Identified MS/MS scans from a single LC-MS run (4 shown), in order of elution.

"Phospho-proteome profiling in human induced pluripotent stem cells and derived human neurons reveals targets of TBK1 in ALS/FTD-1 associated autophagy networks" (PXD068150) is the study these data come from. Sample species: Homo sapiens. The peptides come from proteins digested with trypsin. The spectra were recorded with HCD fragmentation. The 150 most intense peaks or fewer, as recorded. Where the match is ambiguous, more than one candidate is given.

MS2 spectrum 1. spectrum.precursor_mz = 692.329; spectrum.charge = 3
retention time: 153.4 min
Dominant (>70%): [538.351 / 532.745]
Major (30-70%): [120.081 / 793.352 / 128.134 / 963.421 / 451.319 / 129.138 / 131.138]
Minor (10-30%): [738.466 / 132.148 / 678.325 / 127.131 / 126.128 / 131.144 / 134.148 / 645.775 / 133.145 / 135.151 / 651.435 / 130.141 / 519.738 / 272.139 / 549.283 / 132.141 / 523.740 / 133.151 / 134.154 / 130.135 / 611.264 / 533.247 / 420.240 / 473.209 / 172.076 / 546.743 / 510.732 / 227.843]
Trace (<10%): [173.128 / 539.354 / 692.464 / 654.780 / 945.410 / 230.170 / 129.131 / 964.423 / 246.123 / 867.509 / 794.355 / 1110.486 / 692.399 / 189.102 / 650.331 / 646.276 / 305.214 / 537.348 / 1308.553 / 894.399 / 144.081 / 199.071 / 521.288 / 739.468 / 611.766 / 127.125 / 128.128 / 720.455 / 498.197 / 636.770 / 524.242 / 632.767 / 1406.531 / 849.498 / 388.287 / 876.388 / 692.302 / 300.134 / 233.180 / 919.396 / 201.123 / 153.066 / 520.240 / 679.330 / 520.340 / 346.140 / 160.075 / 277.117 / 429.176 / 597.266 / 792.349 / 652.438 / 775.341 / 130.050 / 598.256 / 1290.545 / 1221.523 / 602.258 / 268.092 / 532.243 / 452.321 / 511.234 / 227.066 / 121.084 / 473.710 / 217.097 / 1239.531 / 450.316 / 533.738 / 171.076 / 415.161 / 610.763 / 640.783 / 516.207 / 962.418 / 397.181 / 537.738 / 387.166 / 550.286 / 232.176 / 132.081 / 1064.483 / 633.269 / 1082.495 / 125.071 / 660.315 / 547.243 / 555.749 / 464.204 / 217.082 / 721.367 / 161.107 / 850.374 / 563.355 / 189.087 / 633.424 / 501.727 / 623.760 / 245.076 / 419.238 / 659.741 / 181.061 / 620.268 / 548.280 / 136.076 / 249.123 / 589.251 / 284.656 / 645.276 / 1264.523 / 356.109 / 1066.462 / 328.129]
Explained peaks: [(451.319, "y1 +K(tmtpro)"), (538.351, "y2 +S"), (651.435, "y3 +L"), (738.466, "y4 +S"), (867.509, "y5 +E"), (420.240, "b1 +(tmtpro)-D"), (549.283, "b2 +E"), (678.325, "b3 +E"), (793.352, "b4 +D"), (894.399, "b5 +T"), (520.340, "y2-18"), (633.424, "y3-18"), (720.455, "y4-18"), (849.498, "y5-18"), (660.315, "b3-18"), (775.341, "b4-18"), (876.388, "b5-18"), (963.421, "b6-98"), (1110.486, "b7-98"), (1239.531, "b8-98"), (1406.531, "b9-18"), (521.288, "a2"), (650.331, "a3"), (173.128, "int(SL-28)"), (189.087, "int(DT-28)"), (199.071, "int(DT-18)"), (201.123, "int(SL)"), (217.082, "int(DT)"), (227.066, "int(ED-18)"), (245.076, "int(ED)"), (249.123, "int(FE-28)"), (277.117, "int(FE)"), (120.081, "imm. F"), (305.214, "intact tag"), (126.128, "tag reporter"), (127.125, "tag reporter"), (127.131, "tag reporter"), (128.128, "tag reporter"), (128.134, "tag reporter"), (129.131, "tag reporter"), (129.138, "tag reporter"), (130.135, "tag reporter"), (130.141, "tag reporter"), (131.138, "tag reporter"), (131.144, "tag reporter"), (132.141, "tag reporter"), (132.148, "tag reporter"), (133.145, "tag reporter"), (133.151, "tag reporter"), (134.148, "tag reporter"), (134.154, "tag reporter"), (135.151, "tag reporter"), (121.084, "imm. F+i"), (452.321, "y1+i"), (539.354, "y2+i"), (550.286, "b2+i"), (652.438, "y3+i"), (679.330, "b3+i"), (739.468, "y4+i"), (794.355, "b4+i"), (964.423, "b6-98+i")]
Likeliest peptide: (tmtpro)-DEEDTS(ph)FESLSK(tmtpro)
Confidence: 98%
Molecular formula: C73[13C]14H138N15[15N]4O36P; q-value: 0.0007; Taxon: Homo sapiens; Precursor neutral mass: 2073.965 Da

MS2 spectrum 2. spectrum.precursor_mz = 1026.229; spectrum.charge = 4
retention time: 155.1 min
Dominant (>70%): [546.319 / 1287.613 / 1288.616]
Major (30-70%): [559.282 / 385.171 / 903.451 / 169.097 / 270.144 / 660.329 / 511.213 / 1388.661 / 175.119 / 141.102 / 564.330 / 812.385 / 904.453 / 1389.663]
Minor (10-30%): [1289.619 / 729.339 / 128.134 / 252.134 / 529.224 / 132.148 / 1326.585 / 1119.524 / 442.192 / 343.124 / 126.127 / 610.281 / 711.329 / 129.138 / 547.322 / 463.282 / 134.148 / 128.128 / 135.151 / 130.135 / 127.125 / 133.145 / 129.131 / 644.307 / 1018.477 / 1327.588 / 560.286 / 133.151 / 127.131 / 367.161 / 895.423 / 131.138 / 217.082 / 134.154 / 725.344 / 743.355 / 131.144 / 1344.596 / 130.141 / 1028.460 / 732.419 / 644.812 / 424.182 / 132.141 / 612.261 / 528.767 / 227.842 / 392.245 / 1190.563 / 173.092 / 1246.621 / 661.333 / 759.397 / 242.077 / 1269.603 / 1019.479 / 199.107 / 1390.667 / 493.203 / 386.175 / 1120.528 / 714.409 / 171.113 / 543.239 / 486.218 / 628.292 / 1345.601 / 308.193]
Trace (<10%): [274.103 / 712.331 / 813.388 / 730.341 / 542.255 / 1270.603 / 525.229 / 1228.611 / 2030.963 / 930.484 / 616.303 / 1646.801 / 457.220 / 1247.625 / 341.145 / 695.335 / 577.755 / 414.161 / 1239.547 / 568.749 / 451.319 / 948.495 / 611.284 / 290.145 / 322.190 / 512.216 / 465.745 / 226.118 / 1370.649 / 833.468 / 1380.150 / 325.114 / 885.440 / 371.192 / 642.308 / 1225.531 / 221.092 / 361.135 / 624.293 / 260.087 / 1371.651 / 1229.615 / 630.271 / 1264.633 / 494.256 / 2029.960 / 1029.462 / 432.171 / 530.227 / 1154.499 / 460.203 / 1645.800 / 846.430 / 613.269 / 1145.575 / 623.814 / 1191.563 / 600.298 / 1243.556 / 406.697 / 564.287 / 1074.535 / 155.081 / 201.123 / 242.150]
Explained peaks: [(175.119, "y1 +R"), (290.145, "y2 +D"), (559.282, "y5 +PAT"), (660.329, "y6 +T"), (759.397, "y7 +V"), (846.430, "y8 +S"), (903.451, "y9 +G"), (1018.477, "y10 +D"), (1119.524, "y11 +T"), (1190.563, "y12 +A"), (1287.613, "y13 +P"), (1388.661, "y14 +T"), (1645.800, "y17 +GSI"), (2029.960, "y21"), (392.245, "b1 +(tmtpro)-S"), (463.282, "b2 +A"), (812.385, "b5 +T(ph)PA"), (1028.460, "b7 +TD"), (1243.556, "b10 +GSA"), (1344.596, "b11 +T"), (542.255, "y5-17"), (885.440, "y9-18"), (1269.603, "y13-18"), (1370.649, "y14-18"), (546.319, "b3-98"), (714.409, "b5-98"), (895.423, "b6-18"), (930.484, "b7-98"), (1074.535, "b9-98"), (1154.499, "b9-18"), (1145.575, "b10-98"), (1225.531, "b10-18"), (1246.621, "b11-98"), (1326.585, "b11-18"), (616.303, "a3"), (141.102, "int(PA-28)"), (155.081, "int(AT-18)"), (169.097, "int(PA)"), (171.113, "int(TP-28)"), (173.092, "int(AT)"), (199.107, "int(TP)"), (201.123, "int(VT)"), (217.082, "int(TD)"), (242.077, "int(DGS-18)"), (252.134, "int(PAT-18)"), (260.087, "int(DGS)"), (270.144, "int(PAT)"), (274.103, "int(TDG)"), (361.135, "int(TDGS)"), (371.192, "int(TPAT)"), (385.171, "int(PATD)"), (442.192, "int(PATDG)"), (529.224, "int(PATDGS)"), (126.127, "tag reporter"), (127.125, "tag reporter"), (127.131, "tag reporter"), (128.128, "tag reporter"), (128.134, "tag reporter"), (129.131, "tag reporter"), (129.138, "tag reporter"), (130.135, "tag reporter"), (130.141, "tag reporter"), (131.138, "tag reporter"), (131.144, "tag reporter"), (132.141, "tag reporter"), (132.148, "tag reporter"), (133.145, "tag reporter"), (133.151, "tag reporter"), (134.148, "tag reporter"), (134.154, "tag reporter"), (135.151, "tag reporter"), (386.175, "int(PATD)+i"), (530.227, "int(PATDGS)+i"), (547.322, "b3-98+i"), (560.286, "y5+i"), (661.333, "y6+i"), (813.388, "b5+i"), (904.453, "y9+i"), (1019.479, "y10+i"), (1029.462, "b7+i"), (1120.528, "y11+i"), (1191.563, "y12+i"), (1247.625, "b11-98+i"), (1270.603, "y13-18+i"), (1288.616, "y13+i"), (1289.619, "y13+2i"), (1327.588, "b11-18+i"), (1345.601, "b11+i"), (1371.651, "y14-18+i"), (1389.663, "y14+i"), (1390.667, "y14+2i"), (1646.801, "y17+i"), (2030.963, "y21+i")]
Likeliest peptide: (tmtpro)-SAT(ph)PATDGSATPATDGSVTPATDGSITPATDGSVTPATDR
Confidence: 95%
Molecular formula: C159[13C]7H271N44[15N]2O72P; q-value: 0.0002; Taxon: Homo sapiens; Precursor neutral mass: 4100.887 Da

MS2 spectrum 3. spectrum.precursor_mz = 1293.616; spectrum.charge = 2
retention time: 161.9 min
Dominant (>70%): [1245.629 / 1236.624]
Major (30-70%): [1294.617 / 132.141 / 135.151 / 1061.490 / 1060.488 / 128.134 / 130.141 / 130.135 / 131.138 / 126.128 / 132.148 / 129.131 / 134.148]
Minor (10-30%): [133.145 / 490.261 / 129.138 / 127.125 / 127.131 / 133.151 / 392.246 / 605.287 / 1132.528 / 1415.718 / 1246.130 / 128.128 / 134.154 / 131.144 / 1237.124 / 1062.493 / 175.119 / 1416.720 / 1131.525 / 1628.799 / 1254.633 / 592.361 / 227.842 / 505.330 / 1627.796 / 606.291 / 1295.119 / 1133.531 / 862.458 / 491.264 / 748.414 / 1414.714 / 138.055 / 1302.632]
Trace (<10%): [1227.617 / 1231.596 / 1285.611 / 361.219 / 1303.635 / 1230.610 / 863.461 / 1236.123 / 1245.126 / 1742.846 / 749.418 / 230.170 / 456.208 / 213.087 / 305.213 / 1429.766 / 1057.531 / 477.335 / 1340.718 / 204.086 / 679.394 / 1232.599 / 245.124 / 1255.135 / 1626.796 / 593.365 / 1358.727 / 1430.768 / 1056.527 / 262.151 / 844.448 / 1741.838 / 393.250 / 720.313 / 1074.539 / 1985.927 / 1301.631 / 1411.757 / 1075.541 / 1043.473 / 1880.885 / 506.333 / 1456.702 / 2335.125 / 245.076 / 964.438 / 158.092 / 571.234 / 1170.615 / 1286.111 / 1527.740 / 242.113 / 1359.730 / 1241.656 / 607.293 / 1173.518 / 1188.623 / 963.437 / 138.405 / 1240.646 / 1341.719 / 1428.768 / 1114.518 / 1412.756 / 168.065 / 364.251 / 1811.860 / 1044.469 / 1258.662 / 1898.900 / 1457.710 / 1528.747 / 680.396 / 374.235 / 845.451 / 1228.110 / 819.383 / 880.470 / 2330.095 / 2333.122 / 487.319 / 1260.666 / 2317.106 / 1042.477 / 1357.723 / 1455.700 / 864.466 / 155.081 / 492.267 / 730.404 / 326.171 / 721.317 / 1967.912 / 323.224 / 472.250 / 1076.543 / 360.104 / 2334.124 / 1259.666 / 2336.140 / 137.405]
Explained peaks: [(175.119, "y1 +R"), (262.151, "y2 +S"), (361.219, "y3 +V"), (490.261, "y4 +E"), (605.287, "y5 +D"), (720.313, "y6 +D"), (819.383, "y7 +V"), (963.437, "y9 +GS"), (1060.488, "y10 +P"), (1131.525, "y11 +A"), (1301.631, "y13 +AV"), (1414.714, "y14 +L"), (1626.796, "y16 +PD"), (392.246, "b1 +(tmtpro)-S"), (505.330, "b2 +I"), (592.361, "b3 +S"), (679.394, "b4 +S"), (1455.700, "b11"), (158.092, "y1-17"), (245.124, "y2-17"), (472.250, "y4-18"), (1042.477, "y10-18"), (487.319, "b2-18"), (748.414, "b5-98"), (862.458, "b6-98"), (1074.539, "b8-98"), (1258.662, "b10-98"), (1357.723, "b11-98"), (1428.768, "b12-98"), (364.251, "a1"), (477.335, "a2"), (242.113, "int(PGS)"), (326.171, "int(PDL)"), (360.104, "int(DDE)"), (456.208, "int(PGSVD)"), (571.234, "int(PGSVDD)"), (305.213, "intact tag"), (126.128, "tag reporter"), (127.125, "tag reporter"), (127.131, "tag reporter"), (128.128, "tag reporter"), (128.134, "tag reporter"), (129.131, "tag reporter"), (129.138, "tag reporter"), (130.135, "tag reporter"), (130.141, "tag reporter"), (131.138, "tag reporter"), (131.144, "tag reporter"), (132.141, "tag reporter"), (132.148, "tag reporter"), (133.145, "tag reporter"), (133.151, "tag reporter"), (134.148, "tag reporter"), (134.154, "tag reporter"), (135.151, "tag reporter"), (393.250, "b1+i"), (491.264, "y4+i"), (492.267, "y4+2i"), (506.333, "b2+i"), (593.365, "b3+i"), (606.291, "y5+i"), (607.293, "y5+2i"), (680.396, "b4+i"), (721.317, "y6+i"), (749.418, "b5-98+i"), (863.461, "b6-98+i"), (864.466, "b6-98+2i"), (964.438, "y9+i"), (1061.490, "y10+i"), (1062.493, "y10+2i"), (1075.541, "b8-98+i"), (1076.543, "b8-98+2i"), (1259.666, "b10-98+i"), (1260.666, "b10-98+2i"), (1429.766, "b12-98+i"), (1430.768, "b12-98+2i"), (1456.702, "b11+i"), (1457.710, "b11+2i")]
Likeliest peptide: (tmtpro)-SISSS(ph)NPDLAVAPGSVDDEVSR
Confidence: 95%
Molecular formula: C98[13C]7H174N27[15N]2O44P; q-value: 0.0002; Taxon: Homo sapiens; Precursor neutral mass: 2585.217 Da

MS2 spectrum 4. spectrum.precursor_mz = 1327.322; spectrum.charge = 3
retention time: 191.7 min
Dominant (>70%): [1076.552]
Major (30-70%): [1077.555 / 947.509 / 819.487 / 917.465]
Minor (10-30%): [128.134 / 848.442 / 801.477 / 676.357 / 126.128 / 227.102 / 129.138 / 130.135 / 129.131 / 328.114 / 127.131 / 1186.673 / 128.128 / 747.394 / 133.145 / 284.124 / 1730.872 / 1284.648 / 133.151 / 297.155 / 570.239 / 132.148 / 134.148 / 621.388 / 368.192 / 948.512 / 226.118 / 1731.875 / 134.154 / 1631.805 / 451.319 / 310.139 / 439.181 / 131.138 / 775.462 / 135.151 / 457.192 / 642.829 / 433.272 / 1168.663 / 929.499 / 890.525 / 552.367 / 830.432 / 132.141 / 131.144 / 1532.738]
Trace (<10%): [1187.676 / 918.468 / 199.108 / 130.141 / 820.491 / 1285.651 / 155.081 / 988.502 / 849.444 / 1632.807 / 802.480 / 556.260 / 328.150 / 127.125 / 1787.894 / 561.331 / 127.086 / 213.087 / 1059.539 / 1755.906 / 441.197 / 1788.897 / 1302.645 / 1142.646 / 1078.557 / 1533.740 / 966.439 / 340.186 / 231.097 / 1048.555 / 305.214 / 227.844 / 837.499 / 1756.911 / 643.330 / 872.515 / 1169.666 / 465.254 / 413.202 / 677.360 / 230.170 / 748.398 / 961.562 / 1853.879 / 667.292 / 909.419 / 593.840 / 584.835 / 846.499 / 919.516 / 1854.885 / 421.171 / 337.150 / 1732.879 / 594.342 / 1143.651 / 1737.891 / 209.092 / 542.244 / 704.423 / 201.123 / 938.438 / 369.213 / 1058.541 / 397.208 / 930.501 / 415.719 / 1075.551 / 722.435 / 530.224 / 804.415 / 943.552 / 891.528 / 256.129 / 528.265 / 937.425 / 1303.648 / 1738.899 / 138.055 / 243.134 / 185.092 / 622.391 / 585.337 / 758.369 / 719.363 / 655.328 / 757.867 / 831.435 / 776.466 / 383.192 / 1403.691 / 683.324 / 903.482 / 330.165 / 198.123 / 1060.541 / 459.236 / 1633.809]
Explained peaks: [(451.319, "y1 +K(tmtpro)"), (552.367, "y2 +T"), (719.363, "y3 +S(ph)"), (917.465, "y5 +PT"), (459.236, "y5(2+)"), (988.502, "y6 +A"), (1059.539, "y7 +A"), (1284.648, "y9 +PQ"), (642.829, "y9(2+)"), (1853.879, "y14"), (433.272, "b1 +(tmtpro)-Q"), (561.331, "b2 +Q"), (676.357, "b3 +D"), (747.394, "b4 +A"), (848.442, "b5 +T"), (947.509, "b6 +V"), (1076.552, "b7 +E"), (1302.645, "b9 +PE"), (1403.691, "b10 +T"), (1532.738, "b11 +E"), (1631.805, "b12 +V"), (1730.872, "b13 +V"), (1787.894, "b14 +G"), (621.388, "y3-98"), (722.435, "y4-98"), (819.487, "y5-98"), (890.525, "y6-98"), (961.562, "y7-98"), (1186.673, "y9-98"), (593.840, "y9-98(2+)"), (1755.906, "y14-98"), (830.432, "b5-18"), (929.499, "b6-18"), (1058.541, "b7-18"), (919.516, "a6"), (1048.555, "a7"), (127.086, "int(GP-28)"), (155.081, "int(GP)"), (185.092, "int(PD-28)"), (198.123, "int(PQ-28)"), (199.108, "int(PT)"), (201.123, "int(TV)"), (209.092, "int(EP-18)"), (213.087, "int(PD)"), (226.118, "int(PQ)"), (227.102, "int(EP)"), (231.097, "int(ET)"), (243.134, "int(EL)"), (284.124, "int(GPE)"), (297.155, "int(PQA)"), (310.139, "int(PET-18)"), (328.114, "int(PDD)"), (328.150, "int(PET)"), (330.165, "int(TVE)"), (340.186, "int(PEL)"), (368.192, "int(PQAA)"), (383.192, "int(VGPE)"), (397.208, "int(GPEL)"), (441.197, "int(LPDD)"), (457.192, "int(EPET)"), (556.260, "int(PETEV)"), (570.239, "int(PDDLE)"), (655.328, "int(PETEVV)"), (667.292, "int(PELPDD)"), (305.214, "intact tag"), (126.128, "tag reporter"), (127.125, "tag reporter"), (127.131, "tag reporter"), (128.128, "tag reporter"), (128.134, "tag reporter"), (129.131, "tag reporter"), (129.138, "tag reporter"), (130.135, "tag reporter"), (130.141, "tag reporter"), (131.138, "tag reporter"), (131.144, "tag reporter"), (132.141, "tag reporter"), (132.148, "tag reporter"), (133.145, "tag reporter"), (133.151, "tag reporter"), (134.148, "tag reporter"), (134.154, "tag reporter"), (135.151, "tag reporter"), (594.342, "y9-98(2+)+i"), (622.391, "y3-98+i"), (643.330, "y9(2+)+i"), (677.360, "b3+i"), (748.398, "b4+i"), (820.491, "y5-98+i"), (831.435, "b5-18+i"), (849.444, "b5+i"), (891.528, "y6-98+i"), (918.468, "y5+i"), (930.501, "b6-18+i"), (948.512, "b6+i"), (1060.541, "y7+i"), (1077.555, "b7+i"), (1078.557, "b7+2i"), (1187.676, "y9-98+i"), (1285.651, "y9+i"), (1303.648, "b9+i"), (1533.740, "b11+i"), (1632.807, "b12+i"), (1633.809, "b12+2i"), (1731.875, "b13+i"), (1732.879, "b13+2i"), (1756.911, "y14-98+i"), (1788.897, "b14+i"), (1854.885, "y14+i")]
Likeliest peptide: (tmtpro)-QQDATVEPETEVVGPELPDDLEPQAAPTS(ph)TK(tmtpro)
Confidence: 98%
Molecular formula: C156[13C]14H274N37[15N]4O65P; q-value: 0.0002; Taxon: Homo sapiens; Precursor neutral mass: 3978.944 Da